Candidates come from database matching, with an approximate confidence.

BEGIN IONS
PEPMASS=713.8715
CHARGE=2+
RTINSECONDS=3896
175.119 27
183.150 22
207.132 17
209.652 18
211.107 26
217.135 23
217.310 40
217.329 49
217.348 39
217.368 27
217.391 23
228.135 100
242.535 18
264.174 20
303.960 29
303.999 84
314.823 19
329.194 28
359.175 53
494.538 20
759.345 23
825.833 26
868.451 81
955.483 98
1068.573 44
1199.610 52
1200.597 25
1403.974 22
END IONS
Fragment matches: y_1 +R 175.119; y_3 +PG 329.194; y_8 868.451; y_9 +S 955.483; y_10 +I 1068.573; y_11 +M 1199.610; b_2 +VQ 228.135; b_3 +M 359.175; b_2-NH3 211.107
Sequence: VQMISPEEALPGR
Confidence in the match: very strong
Next best: nothing close
Mods: none
Monoisotopic mass: 1425.7286 Da
Precursor mass error: -0.1 ppm
Matched intensity: 48%
Cleavages seen: 6 of 12
Source protein: Mitochondrial peptide methionine sulfoxide reductase (msraa, Q5TZ05)
Position in protein: 26-38
Species: Danio rerio
Precursor neutral mass: 1425.728 Da
Order not fixed by the main ion series: V1-Q2, P6-L10, P11-G12

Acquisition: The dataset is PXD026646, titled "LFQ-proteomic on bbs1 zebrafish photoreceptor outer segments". Species sampled: Danio rerio. Conditions of this sample: material: photoreceptor outer segments (retina); genotype: bbs1 knockout; time: adult, 5 months; extract: sucrose gradient enriched outer segments. For digestion, trypsin was used. Acquisition details: instrument Q Exactive HF, fragmentation HCD.